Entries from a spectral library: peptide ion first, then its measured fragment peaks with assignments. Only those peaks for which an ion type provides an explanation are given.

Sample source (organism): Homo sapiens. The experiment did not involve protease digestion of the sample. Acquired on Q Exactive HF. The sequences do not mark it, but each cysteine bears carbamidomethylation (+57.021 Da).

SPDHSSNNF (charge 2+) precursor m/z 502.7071
  70.066 | 0.087 immonium P
  87.056 | 0.098 immonium N
  110.072 | 0.035 immonium H
  120.081 | 1.000 immonium F
  157.098 | 0.041 a2
  166.087 | 0.212 y1
  185.093 | 0.029 b2
  263.103 | 0.043 y2-NH3
  280.130 | 0.031 y2
  350.146 | 0.026 int PDH
  354.142 | 0.022 b7-H2O++
  363.148 | 0.033 b7++
  377.145 | 0.034 y3-NH3
  409.183 | 0.019 a4
  411.656 | 0.049 b8-NH3++
  419.165 | 0.034 b4-H2O
  437.180 | 0.077 b4
  494.195 | 0.020 p-NH3++
  524.208 | 0.094 b5
  593.234 | 0.025 b6-H2O
  611.243 | 0.061 b6
  707.277 | 0.054 b7-H2O
  725.288 | 0.087 b7
  822.307 | 0.034 b8-NH3
  839.329 | 0.061 b8
Estimated confidence: 0.99

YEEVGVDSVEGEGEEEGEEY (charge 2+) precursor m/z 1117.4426
  159.076 | 0.053 int EG-CO
  182.082 | 0.180 y1
  187.072 | 0.294 int EG
  231.099 | 0.018 int EE-CO
  241.082 | 0.144 int EE-H2O
  244.093 | 0.041 int GEG
  259.093 | 0.195 int EE
  265.118 | 0.081 a2
  272.124 | 0.020 int GVD
  275.103 | 0.019 b2-H2O
  293.113 | 1.000 b2
  298.103 | 0.166 int EGE-H2O
  311.124 | 0.154 y2
  316.114 | 0.358 int EGE
  358.162 | 0.022 int EEV
  371.194 | 0.035 int VGVD
  385.208 | 0.019 int EVGV
  404.145 | 0.020 b3-H2O
  422.156 | 0.435 b3
  440.164 | 0.020 y3
  445.157 | 0.151 int EGEE
  479.177 | 0.085 y4-H2O
  493.231 | 0.021 a4
  497.189 | 0.021 y4
  521.225 | 0.181 b4
  578.245 | 0.131 b5
  608.221 | 0.019 y5-H2O
  626.230 | 0.085 y5
  649.314 | 0.047 a6
  659.306 | 0.024 b6-H2O
  677.313 | 0.146 b6
  755.276 | 0.021 y6
  792.341 | 0.108 b7
  861.359 | 0.052 b8-H2O
  879.376 | 0.074 b8
  923.325 | 0.025 y8-H2O
  941.336 | 0.040 y8
  960.429 | 0.063 b9-H2O
  978.443 | 0.062 b9
  1109.386 | 0.043 y10-H2O
  1127.397 | 0.223 y10
  1256.444 | 0.118 y11
  1293.546 | 0.062 b12
Estimated confidence: 0.99